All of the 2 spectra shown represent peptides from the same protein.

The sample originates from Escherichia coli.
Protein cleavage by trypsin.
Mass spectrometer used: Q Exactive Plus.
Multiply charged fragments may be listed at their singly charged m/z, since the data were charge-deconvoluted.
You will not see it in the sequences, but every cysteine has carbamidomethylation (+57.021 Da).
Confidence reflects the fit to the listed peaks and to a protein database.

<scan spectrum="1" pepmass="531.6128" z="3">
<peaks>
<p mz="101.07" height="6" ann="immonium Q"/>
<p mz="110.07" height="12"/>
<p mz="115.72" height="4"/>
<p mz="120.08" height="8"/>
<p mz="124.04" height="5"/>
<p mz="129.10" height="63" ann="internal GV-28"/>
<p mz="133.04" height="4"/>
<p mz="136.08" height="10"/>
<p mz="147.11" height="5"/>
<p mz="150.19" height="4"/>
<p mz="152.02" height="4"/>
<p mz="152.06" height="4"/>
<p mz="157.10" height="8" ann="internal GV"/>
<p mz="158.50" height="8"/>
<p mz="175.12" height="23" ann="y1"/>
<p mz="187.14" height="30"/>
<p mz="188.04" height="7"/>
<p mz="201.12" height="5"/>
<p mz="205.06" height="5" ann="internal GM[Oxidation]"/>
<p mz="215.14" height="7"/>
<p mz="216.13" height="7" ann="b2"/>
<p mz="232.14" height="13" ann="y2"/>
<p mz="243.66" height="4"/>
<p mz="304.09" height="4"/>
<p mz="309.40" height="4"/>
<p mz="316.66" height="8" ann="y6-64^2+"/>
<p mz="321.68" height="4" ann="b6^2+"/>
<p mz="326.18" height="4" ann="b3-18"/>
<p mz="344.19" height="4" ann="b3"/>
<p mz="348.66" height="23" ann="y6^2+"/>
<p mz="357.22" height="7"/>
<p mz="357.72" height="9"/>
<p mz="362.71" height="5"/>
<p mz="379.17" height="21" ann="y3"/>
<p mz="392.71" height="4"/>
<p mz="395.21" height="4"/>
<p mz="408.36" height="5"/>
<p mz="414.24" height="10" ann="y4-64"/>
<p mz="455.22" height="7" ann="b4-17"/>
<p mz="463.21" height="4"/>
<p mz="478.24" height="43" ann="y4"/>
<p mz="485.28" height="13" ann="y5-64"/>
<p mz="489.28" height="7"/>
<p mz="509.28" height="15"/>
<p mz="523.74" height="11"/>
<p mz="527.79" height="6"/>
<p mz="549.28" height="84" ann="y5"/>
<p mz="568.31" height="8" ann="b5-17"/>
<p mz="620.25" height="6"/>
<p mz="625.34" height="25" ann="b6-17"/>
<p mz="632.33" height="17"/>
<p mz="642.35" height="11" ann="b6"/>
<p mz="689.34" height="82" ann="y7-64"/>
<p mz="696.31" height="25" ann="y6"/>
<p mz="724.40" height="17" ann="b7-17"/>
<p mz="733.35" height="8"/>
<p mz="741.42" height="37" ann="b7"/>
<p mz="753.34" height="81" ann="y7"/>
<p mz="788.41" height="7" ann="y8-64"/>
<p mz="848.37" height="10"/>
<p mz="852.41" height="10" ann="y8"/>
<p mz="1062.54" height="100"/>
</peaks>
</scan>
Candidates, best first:
#1 SKQQIGVVGM[Oxidation]AVM[Oxidation]GR (prob. 98%)

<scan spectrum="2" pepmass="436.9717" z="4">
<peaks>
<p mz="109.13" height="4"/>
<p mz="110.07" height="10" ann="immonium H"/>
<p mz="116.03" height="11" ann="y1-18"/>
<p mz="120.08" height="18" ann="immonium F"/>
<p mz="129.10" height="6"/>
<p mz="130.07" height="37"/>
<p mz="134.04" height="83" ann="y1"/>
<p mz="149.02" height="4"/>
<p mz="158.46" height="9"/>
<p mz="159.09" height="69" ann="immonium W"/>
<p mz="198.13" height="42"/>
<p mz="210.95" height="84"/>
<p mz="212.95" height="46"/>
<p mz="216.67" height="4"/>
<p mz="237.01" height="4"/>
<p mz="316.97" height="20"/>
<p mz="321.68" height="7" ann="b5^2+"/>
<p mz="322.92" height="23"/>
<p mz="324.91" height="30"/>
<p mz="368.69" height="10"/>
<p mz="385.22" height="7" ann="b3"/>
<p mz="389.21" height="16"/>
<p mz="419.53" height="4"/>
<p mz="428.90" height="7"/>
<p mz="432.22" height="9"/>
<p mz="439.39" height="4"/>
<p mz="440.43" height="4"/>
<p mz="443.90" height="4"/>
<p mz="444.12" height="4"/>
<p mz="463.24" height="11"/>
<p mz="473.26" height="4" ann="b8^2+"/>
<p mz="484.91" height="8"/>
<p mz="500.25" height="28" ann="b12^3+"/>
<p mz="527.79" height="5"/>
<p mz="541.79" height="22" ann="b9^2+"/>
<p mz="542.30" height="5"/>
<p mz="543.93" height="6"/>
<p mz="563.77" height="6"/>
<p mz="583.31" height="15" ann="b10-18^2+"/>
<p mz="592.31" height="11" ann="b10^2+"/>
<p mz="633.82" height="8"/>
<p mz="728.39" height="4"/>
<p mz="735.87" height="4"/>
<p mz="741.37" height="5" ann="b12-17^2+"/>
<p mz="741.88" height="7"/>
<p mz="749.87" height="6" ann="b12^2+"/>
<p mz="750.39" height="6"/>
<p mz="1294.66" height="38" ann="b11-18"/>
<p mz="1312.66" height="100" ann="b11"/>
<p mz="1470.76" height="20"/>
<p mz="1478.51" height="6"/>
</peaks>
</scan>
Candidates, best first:
#1 RIDKEGVFHTEWLD (prob. 99%)

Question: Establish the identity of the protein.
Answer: 6-phosphogluconate dehydrogenase, decarboxylating (gnd, P00350).

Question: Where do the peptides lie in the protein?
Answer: SKQQIGVVGMAVMGR (2-16), RIDKEGVFHTEWLD (455-468).

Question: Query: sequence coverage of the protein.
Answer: 6% (29 of 468 residues).